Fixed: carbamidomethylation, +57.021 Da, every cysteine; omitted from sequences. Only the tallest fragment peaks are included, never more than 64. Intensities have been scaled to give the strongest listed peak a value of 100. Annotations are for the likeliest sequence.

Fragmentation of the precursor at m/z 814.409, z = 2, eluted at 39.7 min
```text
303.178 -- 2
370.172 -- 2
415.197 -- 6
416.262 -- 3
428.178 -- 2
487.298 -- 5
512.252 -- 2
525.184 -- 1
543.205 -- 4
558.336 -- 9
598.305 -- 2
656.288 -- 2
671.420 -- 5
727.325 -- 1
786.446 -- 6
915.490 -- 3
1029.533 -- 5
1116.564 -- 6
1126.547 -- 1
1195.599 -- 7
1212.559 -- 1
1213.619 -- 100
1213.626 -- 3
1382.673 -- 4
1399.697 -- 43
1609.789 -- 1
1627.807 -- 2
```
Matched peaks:
  303.178 y2 +QR
  416.262 y3 +L
  487.298 y4 +A
  558.336 y5 +A
  671.420 y6 +I
  786.446 y7 +D
  915.490 y8 +E
  1029.533 y9 +N
  1116.564 y10 +S
  1213.619 y11 +P
  1399.697 y12 +W
  415.197 b3 +DIW
  512.252 b4 +P
  1212.559 b11
  1195.599 y11-H2O
  598.305 y11-H2O^2+
  1382.673 y12-NH3
  1627.807 precursor
  428.178 PSNE internal
  543.205 PSNED internal
  656.288 PSNEDI internal
Sequence: DIWPSNEDIAALQR
Est. probability: 0.99
Lower-ranked matches: nothing close
Modifications: none
Share of listed intensity explained: 96%
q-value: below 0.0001
Protein: Aconitate hydratase (acnA, A0A0H3CE29)
Protein positions: 587-600
Precursor neutral mass: 1626.803 Da
Residues the ladder does not order: D1-I2, Q13-R14

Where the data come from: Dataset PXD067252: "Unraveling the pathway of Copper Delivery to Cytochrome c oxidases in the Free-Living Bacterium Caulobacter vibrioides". The sample comes from Caulobacter vibrioides NA1000. Experimental condition: strain: NA1000; material: whole cells. Peptides were generated by digestion with trypsin. Instrument for these spectra: timsTOF Pro.